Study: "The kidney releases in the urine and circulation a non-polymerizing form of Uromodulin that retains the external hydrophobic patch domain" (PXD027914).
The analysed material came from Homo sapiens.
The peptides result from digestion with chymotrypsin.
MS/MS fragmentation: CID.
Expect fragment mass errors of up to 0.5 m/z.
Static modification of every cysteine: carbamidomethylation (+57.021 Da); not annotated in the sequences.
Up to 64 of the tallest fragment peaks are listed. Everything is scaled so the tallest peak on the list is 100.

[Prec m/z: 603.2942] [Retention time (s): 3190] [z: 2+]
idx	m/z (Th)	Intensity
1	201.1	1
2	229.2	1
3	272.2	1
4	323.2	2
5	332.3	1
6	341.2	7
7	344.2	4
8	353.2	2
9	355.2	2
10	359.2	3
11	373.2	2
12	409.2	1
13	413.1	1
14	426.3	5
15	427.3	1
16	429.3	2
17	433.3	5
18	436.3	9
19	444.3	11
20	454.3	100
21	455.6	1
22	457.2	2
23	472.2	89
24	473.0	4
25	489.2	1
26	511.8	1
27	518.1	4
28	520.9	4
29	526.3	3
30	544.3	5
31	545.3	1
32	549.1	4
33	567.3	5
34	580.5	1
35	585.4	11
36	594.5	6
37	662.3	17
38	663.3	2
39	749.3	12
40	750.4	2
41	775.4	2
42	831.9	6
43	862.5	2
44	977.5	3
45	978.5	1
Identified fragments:
m/z 409.2: y_3 +DQF
m/z 662.3: y_5 +PR
m/z 749.3: y_6 +S
m/z 977.5: y_8 +DL
m/z 344.2: b_3 +LDD
m/z 457.2: b_4 +L
m/z 544.3: b_5 +S
m/z 526.3: b_5-H2O
m/z 594.5: precursor-H2O²⁺
m/z 545.3: b_5 13C
m/z 663.3: y_5 13C
m/z 750.4: y_6 13C
m/z 978.5: y_8 13C
Peptide call: LDDLSPRDQF
Conf.: 90%
Other candidates: none close
Modified residues: none; Chemical formula: C52H80N14O19; Calculated mass: 1204.5724 Da; From protein: Inter-alpha-trypsin inhibitor heavy chain H4 (ITIH4, Q14624); Position in protein: 301-310; Protein's organism: Homo sapiens; Observed mass: 1204.574 Da; Order not shown by the fragments: L1-D2, P6-R7, D8-F10